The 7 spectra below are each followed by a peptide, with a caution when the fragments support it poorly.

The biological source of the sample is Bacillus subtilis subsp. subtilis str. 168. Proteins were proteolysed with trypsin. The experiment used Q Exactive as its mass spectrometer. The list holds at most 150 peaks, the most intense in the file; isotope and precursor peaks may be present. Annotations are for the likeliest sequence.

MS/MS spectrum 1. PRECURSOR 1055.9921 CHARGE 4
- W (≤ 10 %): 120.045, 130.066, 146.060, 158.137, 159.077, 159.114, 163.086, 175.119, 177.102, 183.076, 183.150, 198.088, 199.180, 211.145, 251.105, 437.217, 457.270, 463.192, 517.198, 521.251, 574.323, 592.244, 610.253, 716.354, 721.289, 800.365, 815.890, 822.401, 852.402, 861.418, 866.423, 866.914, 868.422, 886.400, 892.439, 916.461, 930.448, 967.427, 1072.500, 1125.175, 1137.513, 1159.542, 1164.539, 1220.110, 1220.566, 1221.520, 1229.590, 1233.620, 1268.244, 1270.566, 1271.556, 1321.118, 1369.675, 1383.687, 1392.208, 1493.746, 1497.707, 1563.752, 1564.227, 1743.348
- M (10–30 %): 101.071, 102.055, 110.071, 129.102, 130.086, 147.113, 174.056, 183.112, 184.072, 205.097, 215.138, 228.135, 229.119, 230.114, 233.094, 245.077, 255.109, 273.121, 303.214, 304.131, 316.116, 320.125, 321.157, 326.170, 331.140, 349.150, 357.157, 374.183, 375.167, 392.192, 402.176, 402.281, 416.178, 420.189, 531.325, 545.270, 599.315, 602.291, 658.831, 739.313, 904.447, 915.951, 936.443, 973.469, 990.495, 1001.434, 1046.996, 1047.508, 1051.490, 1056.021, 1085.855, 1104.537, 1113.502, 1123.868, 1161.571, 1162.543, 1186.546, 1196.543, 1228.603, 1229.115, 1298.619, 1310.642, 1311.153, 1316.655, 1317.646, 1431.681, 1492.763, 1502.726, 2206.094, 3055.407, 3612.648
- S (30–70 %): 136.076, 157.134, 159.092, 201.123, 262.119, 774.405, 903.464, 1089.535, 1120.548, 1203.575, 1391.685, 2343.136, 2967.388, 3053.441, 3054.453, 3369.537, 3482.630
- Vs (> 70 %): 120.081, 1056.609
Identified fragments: 147.113 (y1) | 303.214 (y2) | 402.281 (y3) | 531.325 (y4) | 774.405 (y6) | 903.464 (y7) | 1089.535 (y8) | 545.270 (y8²⁺) | 1203.575 (y9) | 602.291 (y9²⁺) | 1316.655 (y10) | 658.831 (y10²⁺) | 1431.681 (y11) | 716.354 (y11²⁺) | 1502.726 (y12) | 815.890 (y13²⁺) | 866.423 (y14²⁺) | 915.951 (y15²⁺) | 973.469 (y16²⁺) | 1046.996 (y17²⁺) | 2206.094 (y18) | 2343.136 (y19) | 1228.603 (y20²⁺) | 1391.685 (y22²⁺) | 3055.407 (y25) | 1563.752 (y26²⁺) | 1085.855 (y27³⁺) | 3612.648 (y30) | 205.097 (b2) | 262.119 (b3) | 349.150 (b4) | 420.189 (b5) | 129.102 (y1-H2O) | 130.086 (y1-NH3) | 1072.500 (y8-NH3) | 1186.546 (y9-NH3) | 1220.110 (y20-NH3²⁺) | 331.140 (b4-H2O) | 402.176 (b5-H2O) | 177.102 (a2) | 321.157 (a4) | 392.192 (a5) | 159.077 (int. SA) | 183.112 (int. VT-H2O) | 201.123 (int. VT) | 228.135 (int. LN) | 229.119 (int. LD) | 230.114 (int. TQ) | 245.077 (int. DE) | 273.121 (int. GGSA) | 316.116 (int. DEA) | 416.178 (int. TQAD) | 101.071 (imm Q) | 102.055 (imm E) | 110.071 (imm H) | 120.081 (imm F) | 136.076 (imm Y) | 159.092 (imm W) | 1229.115 (y20²⁺ isotope)
Sequences that fit:
* FGGSAWELDEASGEYYLHLFDVTQADLNWENEEVRK at M+3 - 0.99

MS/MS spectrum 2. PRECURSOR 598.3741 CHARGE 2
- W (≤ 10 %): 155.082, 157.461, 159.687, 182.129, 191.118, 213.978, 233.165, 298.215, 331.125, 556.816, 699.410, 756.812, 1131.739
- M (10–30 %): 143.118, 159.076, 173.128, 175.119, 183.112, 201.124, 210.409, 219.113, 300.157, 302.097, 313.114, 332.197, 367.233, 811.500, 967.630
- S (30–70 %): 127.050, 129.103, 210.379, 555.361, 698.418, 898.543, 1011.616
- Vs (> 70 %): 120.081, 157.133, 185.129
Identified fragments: 175.119 (y1) | 555.361 (y5) | 698.418 (y6) | 811.500 (y7) | 898.543 (y8) | 1011.616 (y9) | 185.129 (b2) | 298.215 (b3) | 367.233 (b4-H2O) | 157.133 (a2) | 173.128 (int. LS-CO) | 183.112 (int. LS-H2O) | 201.124 (int. LS)
Sequences that fit:
* AILSLE(me)APVLR - 0.90

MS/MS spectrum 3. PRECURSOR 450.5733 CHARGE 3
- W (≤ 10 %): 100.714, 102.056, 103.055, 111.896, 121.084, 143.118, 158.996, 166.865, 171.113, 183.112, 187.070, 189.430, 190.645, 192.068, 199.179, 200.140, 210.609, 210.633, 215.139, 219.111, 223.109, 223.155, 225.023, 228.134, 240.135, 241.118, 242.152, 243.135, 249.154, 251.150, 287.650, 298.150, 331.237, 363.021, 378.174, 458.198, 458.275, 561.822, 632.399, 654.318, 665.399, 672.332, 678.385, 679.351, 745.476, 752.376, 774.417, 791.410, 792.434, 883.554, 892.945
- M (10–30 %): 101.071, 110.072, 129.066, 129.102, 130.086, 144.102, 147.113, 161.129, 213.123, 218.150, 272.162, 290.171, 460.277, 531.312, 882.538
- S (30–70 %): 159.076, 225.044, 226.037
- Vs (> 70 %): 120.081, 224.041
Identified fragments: 147.113 (y1) | 290.171 (y2) | 460.277 (y4) | 531.312 (y5) | 678.385 (y6) | 187.070 (b2) | 458.198 (b4) | 672.332 (b6) | 129.102 (y1-H2O) | 130.086 (y1-NH3) | 272.162 (y2-H2O) | 654.318 (b6-H2O) | 159.076 (a2) | 242.152 (int. AGI) | 120.081 (imm F) | 121.084 (imm F isotope)
Sequences that fit:
* DADRLTFAGIE(me)K - 0.90

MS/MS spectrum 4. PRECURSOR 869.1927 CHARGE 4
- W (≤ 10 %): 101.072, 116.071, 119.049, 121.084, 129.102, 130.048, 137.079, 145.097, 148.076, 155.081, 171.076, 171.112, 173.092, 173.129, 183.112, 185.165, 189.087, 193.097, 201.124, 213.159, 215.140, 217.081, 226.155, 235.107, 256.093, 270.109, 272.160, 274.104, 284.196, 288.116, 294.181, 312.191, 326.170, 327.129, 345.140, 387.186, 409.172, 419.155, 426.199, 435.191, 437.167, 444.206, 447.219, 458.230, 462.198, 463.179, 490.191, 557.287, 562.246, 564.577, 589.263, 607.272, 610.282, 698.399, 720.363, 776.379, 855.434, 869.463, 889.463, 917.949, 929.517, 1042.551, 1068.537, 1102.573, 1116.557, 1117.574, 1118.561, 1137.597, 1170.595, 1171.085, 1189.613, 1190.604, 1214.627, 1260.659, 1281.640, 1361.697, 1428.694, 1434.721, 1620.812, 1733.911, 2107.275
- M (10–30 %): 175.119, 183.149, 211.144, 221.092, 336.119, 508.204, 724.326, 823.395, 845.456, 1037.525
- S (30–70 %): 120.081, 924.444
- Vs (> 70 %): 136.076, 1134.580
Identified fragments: 175.119 (y1) | 447.219 (y3) | 610.282 (y4) | 724.326 (y5) | 823.395 (y6) | 924.444 (y7) | 1037.525 (y8) | 1134.580 (y9) | 1281.640 (y10) | 221.092 (b2) | 336.119 (b3) | 437.167 (b4) | 508.204 (b5) | 607.272 (b6) | 720.363 (b7) | 1170.595 (b22²⁺) | 419.155 (b4-H2O) | 490.191 (b5-H2O) | 589.263 (b6-H2O) | 193.097 (a2) | 409.172 (a4) | 145.097 (int. TA-CO) | 155.081 (int. TA-H2O) | 171.076 (int. ST-H2O) | 171.112 (int. AV) | 173.092 (int. TA) | 173.129 (int. LS-CO) | 183.112 (int. LS-H2O) | 183.149 (int. PL-CO) | 185.165 (int. VL-CO) | 189.087 (int. ST) | 201.124 (int. LS) | 211.144 (int. PL) | 213.159 (int. VL) | 215.140 (int. LT) | 217.081 (int. DT) | 226.155 (int. PK) | 256.093 (int. GDT-H2O) | 272.160 (int. TAV) | 274.104 (int. GDT) | 284.196 (int. AVL) | 294.181 (int. PLT-H2O) | 312.191 (int. PLT) | 326.170 (int. PLD) | 345.140 (int. GDTA) | 387.186 (int. DTAV) | 120.081 (imm F) | 136.076 (imm Y) | 121.084 (imm F isotope) | 137.079 (imm Y isotope)
Sequences that fit:
* YGDTAVLSTATASKEPKPLDFFPLTVNYE(me)ER - 0.45
* YGDTAVLSTATASKEPKPLDFFPLTVNYEE(me)R - 0.45
The doubt is over which residue is modified.

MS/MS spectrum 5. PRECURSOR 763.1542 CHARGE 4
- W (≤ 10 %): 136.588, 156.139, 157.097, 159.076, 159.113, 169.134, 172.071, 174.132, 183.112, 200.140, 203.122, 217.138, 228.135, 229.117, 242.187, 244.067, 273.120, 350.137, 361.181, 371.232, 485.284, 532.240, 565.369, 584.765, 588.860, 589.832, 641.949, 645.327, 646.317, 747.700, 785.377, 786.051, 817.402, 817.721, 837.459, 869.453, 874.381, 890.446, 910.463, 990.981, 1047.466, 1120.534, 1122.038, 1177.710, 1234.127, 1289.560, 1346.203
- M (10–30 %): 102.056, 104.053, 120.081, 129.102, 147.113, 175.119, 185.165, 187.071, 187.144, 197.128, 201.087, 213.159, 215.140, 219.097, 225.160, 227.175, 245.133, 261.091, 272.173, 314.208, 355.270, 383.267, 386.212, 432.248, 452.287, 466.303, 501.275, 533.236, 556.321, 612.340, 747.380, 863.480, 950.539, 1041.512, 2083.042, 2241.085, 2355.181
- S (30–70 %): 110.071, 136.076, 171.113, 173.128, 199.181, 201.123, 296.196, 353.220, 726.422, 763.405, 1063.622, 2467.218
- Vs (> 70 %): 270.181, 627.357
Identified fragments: none made
Sequences that fit: unassigned

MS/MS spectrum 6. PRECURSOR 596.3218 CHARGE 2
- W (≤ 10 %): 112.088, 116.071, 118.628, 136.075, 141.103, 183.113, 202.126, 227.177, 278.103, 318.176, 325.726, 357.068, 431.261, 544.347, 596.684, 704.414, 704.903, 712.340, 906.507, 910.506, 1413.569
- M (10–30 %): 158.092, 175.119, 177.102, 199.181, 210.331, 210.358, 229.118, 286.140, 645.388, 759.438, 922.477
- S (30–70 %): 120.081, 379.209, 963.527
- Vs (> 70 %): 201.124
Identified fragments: 175.119 (y1) | 318.176 (y2) | 431.261 (y3) | 544.347 (y4) | 645.388 (y5) | 759.438 (y6) | 906.507 (y7) | 963.527 (y8) | 229.118 (b2) | 286.140 (b3) | 158.092 (y1-NH3) | 201.124 (a2) | 199.181 (int. LL-CO) | 227.177 (int. LL) | 112.088 (imm R-NH3) | 120.081 (imm F) | 202.126 (a2 isotope)
Sequences that fit:
* DLGFNTLLE(me)R - 0.90

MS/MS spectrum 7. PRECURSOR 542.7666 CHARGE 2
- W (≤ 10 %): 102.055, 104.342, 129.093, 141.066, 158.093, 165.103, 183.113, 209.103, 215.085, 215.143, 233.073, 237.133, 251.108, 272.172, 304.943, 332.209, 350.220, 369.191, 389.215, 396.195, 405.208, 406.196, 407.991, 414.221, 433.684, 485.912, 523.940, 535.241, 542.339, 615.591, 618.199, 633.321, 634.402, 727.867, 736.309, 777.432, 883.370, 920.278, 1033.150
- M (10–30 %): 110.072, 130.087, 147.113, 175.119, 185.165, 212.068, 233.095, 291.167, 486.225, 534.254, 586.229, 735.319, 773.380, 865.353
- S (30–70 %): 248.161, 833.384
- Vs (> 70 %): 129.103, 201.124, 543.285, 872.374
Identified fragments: 147.113 (y1) | 291.167 (y3) | 406.196 (y4) | 535.241 (y5) | 735.319 (y7) | 872.374 (y8) | 486.225 (y9²⁺) | 350.220 (b3) | 129.103 (y1-H2O) | 130.087 (y1-NH3) | 332.209 (b3-H2O) | 833.384 (b8-H2O) | 185.165 (a2) | 534.254 (parent-NH3²⁺) | 102.055 (imm E) | 110.072 (imm H)
Sequences that fit:
* LVHAEEN(deam)GSK - 0.90